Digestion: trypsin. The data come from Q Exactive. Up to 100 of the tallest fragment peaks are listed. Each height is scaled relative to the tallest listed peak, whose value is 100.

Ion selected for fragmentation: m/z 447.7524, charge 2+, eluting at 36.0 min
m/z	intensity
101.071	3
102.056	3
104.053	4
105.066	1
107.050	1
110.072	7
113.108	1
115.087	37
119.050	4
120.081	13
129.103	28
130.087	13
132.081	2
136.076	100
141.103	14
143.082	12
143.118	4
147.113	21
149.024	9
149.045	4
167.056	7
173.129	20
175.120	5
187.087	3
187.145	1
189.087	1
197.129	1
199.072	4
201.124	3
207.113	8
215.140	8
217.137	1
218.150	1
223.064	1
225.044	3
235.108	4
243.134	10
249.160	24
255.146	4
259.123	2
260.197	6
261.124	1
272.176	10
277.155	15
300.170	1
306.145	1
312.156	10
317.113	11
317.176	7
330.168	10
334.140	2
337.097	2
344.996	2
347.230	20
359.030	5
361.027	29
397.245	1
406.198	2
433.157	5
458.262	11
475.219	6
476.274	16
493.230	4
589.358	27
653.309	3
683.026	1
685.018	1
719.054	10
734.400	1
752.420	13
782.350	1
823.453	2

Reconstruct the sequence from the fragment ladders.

For precursor m/z 447.7524 and charge 2+: neutral mass 893.490 Da.

The y series goes from the C-terminus, and its starting value is water plus a proton (19.018):
y1 147.113: +128.095 = K
y2 260.197: +113.084 = L/I
y3 347.230: +87.033 = S
y4 476.274: +129.044 = E
y5 589.358: +113.084 = L/I
y6 752.420: +163.062 = Y
y7 823.453: +71.033 = A
MH+ - last y ion: 71.04 = A

Reading the b ions from the N-terminus, with a proton (1.007) as the start:
b2 143.082: +142.075 = a mass that would fit A + A
b3 306.145: +163.063 = Y

The spectrum is assigned to AAYLESIK, calculated mass 893.486 Da. The mass differences alone cannot distinguish L from I.

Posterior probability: 99%
Annotation:
136.076 immonium Y
115.087 a2
129.103 y1-H2O
589.358 y5
249.160 int YL-CO
147.113 y1
347.230 y3
173.129 int SI-CO
476.274 y4
277.155 int YL
130.087 y1-NH3
752.420 y6
143.082 b2
458.262 y4-H2O
243.134 int LE
312.156 int LES-H2O
330.168 int LES
215.140 int LE-CO
207.113 int AY-CO
260.197 y2
493.230 int YLES
235.108 int AY
201.124 int SI
102.056 immonium E
406.198 int YLE
823.453 y7
306.145 b3